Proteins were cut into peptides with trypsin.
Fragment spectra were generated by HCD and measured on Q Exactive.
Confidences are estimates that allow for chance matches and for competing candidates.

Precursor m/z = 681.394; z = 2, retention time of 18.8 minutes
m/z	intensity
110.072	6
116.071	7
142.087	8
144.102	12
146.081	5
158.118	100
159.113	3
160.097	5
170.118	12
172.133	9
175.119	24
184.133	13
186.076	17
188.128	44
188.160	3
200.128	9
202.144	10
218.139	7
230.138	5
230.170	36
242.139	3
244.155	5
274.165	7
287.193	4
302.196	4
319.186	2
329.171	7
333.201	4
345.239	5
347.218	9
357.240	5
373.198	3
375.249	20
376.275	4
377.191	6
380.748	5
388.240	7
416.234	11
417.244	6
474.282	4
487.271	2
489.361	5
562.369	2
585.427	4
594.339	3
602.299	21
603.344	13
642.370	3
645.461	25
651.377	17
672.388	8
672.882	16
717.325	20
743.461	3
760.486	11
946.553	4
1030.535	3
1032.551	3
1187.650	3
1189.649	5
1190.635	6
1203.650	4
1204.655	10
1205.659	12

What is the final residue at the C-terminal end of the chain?
R = arginine.

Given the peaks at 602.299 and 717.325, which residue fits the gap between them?
Gap 115.026: aspartate (D), residue mass 115.027.

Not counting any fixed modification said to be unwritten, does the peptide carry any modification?
Yes. To be listed: a TMT 6/10/11-plex tag on the N-terminus and a TMT 6/10/11-plex tag on K7.

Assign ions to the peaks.
y1 175.119, intact tag 230.170, b1 287.193, y4²⁺ 380.748, a2 388.240, b2 416.234, b3 487.271, b7²⁺ 594.339, b4 602.299, y3 645.461, precursor-H2O²⁺ 672.388, precursor-NH3²⁺ 672.882, b5 717.325, y4-NH3 743.461, y4 760.486, y6 946.553

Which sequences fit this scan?
* [+229.1629]-GEADDLK[+229.1629]R: very strong, 98%

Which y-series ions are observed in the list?
y1, y3, y4 and y6.

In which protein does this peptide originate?
Nidogen-2 (Nid2, O88322), residues 231 to 238; number of other genes with the same peptide: 1.

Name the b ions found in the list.
b1, b2, b3, b4, b5 and b7.